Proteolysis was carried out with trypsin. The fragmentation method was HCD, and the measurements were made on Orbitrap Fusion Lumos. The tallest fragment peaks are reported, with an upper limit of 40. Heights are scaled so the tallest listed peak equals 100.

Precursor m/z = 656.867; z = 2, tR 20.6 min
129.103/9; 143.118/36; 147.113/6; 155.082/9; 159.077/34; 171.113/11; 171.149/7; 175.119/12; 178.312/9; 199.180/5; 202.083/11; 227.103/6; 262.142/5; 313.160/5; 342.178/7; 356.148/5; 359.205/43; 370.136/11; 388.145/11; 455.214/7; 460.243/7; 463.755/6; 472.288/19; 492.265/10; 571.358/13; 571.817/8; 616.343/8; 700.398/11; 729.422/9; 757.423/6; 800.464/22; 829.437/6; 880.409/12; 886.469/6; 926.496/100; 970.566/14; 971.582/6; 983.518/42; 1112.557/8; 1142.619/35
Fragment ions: 147.113: y1 +K; 262.142: y2 +D; 460.243: y4 +PT; 616.343: y5 +R; 729.422: y6 +I; 800.464: y7 +A; 970.566: y9 +GL; 1142.619: y11 +GD; 571.817: y11^2; 171.113: b2 +AV; 129.103: y1-18; 143.118: a2
Best match: AVGDGLAIRPTDK
Probability correct: 99%
Mods: none
Formula: C56H97N17O19
Theoretical neutral mass: 1311.7147 Da
Share of listed intensity explained: 29%
Cleavages seen: 8 of 12